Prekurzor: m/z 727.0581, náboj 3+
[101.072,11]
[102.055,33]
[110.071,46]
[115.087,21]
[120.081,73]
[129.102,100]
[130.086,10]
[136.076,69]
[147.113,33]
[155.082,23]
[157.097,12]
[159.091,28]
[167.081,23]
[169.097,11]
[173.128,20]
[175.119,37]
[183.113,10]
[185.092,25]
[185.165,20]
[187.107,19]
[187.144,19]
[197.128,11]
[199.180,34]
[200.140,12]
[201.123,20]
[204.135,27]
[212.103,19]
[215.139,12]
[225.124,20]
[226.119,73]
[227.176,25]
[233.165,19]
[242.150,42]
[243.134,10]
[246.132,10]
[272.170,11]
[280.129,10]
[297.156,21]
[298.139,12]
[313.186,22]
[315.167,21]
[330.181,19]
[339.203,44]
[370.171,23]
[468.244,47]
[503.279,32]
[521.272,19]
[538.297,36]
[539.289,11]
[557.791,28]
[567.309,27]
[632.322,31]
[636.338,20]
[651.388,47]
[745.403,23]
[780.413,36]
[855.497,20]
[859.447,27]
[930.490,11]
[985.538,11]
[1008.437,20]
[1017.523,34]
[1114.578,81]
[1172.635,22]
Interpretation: IQAPQLEVSVPSANIEGLEGK - 0.99
Modifications: none
Formula: C95H159N25O33
Calculated monoisotopic mass: 2178.1532 Da
Share of listed intensity explained: 50%
Residues whose order the peaks leave open: I1-Q2, P4-Q5, V8-V10, G17-E19
Peak assignments: 147.113 = y1; 204.135 = y2; 503.279 = y5; 632.322 = y6; 745.403 = y7; 859.447 = y8; 930.490 = y9; 1017.523 = y10; 1114.578 = y11; 557.791 = y11(2+); 242.150 = b2; 313.186 = b3; 538.297 = b5; 651.388 = b6; 780.413 = b7; 129.102 = y1-H2O; 130.086 = y1-NH3; 187.107 = y2-NH3; 315.167 = y3-H2O; 225.124 = b2-NH3; 521.272 = b5-NH3; 297.156 = QAP internal; 339.203 = PQL internal; 370.171 = PSAN internal; 468.244 = PQLE internal; 101.072 = immonium Q; 102.055 = immonium E

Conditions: Organism(s): Homo sapiens. Recorded for this sample: material: primary fibroblasts; treatment: interleukin 1-beta; extract: cytoplasmic fraction; method: Q Exactive, data-dependent, label-free. Fragmentation by HCD.